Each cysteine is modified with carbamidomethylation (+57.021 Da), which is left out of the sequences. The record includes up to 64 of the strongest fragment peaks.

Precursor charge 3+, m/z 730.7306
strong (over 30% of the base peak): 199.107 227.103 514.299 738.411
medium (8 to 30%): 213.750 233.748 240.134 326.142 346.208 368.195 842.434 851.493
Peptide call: TSHITVVLATPEVADAAPAAQK 90%
Elemental formula: C96H160N26O32
Precursor mass error: +0.4 ppm
Matched intensity: 90%
Cleavages seen: 6 of 21
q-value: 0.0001
Precursor neutral mass: 2189.170 Da
Order not fixed by the main ion series: T1-H3, I4-V7, A9-V13, A14-A17, P18-A19, A20-K22
Identified fragments: PE internal (227.103), y5 (514.299), TP internal (199.107), b7 (738.411), AAP internal (240.134), y9 (842.434), b3 (326.142), y3 (346.208), b8 (851.493)

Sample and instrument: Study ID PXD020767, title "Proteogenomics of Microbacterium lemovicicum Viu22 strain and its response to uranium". The material is from Microbacterium sp. LEw-1055. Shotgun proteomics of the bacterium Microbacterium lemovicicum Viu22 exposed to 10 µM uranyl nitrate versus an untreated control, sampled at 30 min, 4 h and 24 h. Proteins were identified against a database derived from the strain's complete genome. The sample: strain: Viu22. enzyme=trypsin. Instrument used: Q Exactive HF.